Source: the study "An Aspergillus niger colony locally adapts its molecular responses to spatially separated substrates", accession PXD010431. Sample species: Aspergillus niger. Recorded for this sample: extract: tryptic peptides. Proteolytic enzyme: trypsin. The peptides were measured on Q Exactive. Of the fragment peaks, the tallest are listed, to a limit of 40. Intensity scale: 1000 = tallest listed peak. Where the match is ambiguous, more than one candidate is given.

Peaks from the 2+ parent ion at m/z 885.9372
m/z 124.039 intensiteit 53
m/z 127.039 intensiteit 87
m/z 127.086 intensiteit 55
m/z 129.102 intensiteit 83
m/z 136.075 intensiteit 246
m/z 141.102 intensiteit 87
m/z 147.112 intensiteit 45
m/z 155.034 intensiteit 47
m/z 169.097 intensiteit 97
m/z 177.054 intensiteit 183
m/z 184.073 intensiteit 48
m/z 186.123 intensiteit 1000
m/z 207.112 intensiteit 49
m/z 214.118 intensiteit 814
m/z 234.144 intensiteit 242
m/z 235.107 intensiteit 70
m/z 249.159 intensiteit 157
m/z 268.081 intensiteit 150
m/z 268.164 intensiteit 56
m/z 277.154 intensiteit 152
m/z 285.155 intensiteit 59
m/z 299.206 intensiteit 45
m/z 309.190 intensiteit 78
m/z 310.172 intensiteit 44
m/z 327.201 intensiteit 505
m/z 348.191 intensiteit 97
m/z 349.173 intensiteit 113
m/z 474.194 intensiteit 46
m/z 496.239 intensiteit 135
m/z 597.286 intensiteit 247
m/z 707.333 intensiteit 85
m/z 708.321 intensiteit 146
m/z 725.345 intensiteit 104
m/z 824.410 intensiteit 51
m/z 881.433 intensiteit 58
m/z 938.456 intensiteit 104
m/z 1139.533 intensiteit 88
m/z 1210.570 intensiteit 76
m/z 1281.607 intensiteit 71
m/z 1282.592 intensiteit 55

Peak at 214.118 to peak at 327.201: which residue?
Gap of 113.083 observed, consistent with residue mass 113.084 for leucine or isoleucine (L/I).

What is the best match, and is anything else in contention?
1. NVLYAASNGGVQTFDSK	0.99

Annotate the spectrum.
186.123: a2+
214.118: b2+
327.201: b3+
597.286: y5+
136.075: Imm-Y
234.144: y2+
249.159: LY-CO internal
277.154: LY internal
708.321: y6-NH3+
496.239: y4+
349.173: y3+
938.456: y9+
725.345: y6+
348.191: LYA internal
1139.533: y11+
707.333: y6-H2O+
129.102: y1-H2O+
309.190: b3-H2O+
1210.570: y12+
1281.607: y13+
235.107: YA internal
285.155: GVQ internal
881.433: y8+
824.410: y7+
207.112: YA-CO internal
147.112: y1+
299.206: a3+
310.172: b3-NH3+

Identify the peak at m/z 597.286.
What appears at m/z 597.286 is y5+, namely the last 5 residues (TFDSK), charge 1+.